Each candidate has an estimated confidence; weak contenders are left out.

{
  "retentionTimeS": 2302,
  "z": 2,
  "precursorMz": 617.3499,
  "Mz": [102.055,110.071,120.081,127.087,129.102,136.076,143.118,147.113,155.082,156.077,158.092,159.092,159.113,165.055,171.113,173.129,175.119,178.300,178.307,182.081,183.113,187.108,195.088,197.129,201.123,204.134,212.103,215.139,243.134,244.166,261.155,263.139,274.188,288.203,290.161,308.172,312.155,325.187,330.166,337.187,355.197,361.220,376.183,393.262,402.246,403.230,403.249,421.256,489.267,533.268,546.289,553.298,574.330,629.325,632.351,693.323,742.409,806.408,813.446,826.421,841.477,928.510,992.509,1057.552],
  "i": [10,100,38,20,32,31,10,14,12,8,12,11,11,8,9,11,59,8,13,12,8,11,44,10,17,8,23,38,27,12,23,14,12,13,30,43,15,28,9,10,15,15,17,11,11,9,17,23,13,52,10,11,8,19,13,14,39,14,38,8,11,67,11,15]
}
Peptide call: HGLIPNLLDGGK [very strong]
Modified residues: none | Elemental formula: C55H92N16O16 | Theoretical neutral mass: 1232.6877 Da | Precursor error: -2.0 ppm | Backbone bonds with an ion: 9 of 11 | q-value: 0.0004 | Source protein: Glycogen debranching enzyme (O3P69_011987, A0AAW0SGA8) | Protein positions: 1626-1637 | Protein's organism: Scylla paramamosain | Neutral mass: 1232.685 Da
Annotated peaks: imm H at 110.071; y1-H2O at 129.102; y1 at 147.113; y2-NH3 at 187.108; b2 at 195.088; y2 at 204.134; y3 at 261.155; b3-H2O at 290.161; b3 at 308.172; internal IPN at 325.187; y4 at 376.183; a4 at 393.262; b4-H2O at 403.249; b4 at 421.256; y5 at 489.267; internal PNLLD at 553.298; b6 at 632.351; y8 at 813.446
Apparently also in the isolation window: LESVIM[+15.9949]ELER, 2+, precursor 617.82. Ions: y1 at 175.119; b2 at 243.134; b3 at 330.166; y4 at 546.289; y5 at 693.323; y6 at 806.408; y8 at 992.509

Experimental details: Species: Scylla paramamosain. Digestion protease: trypsin. Acquisition: HCD on Orbitrap Fusion Lumos.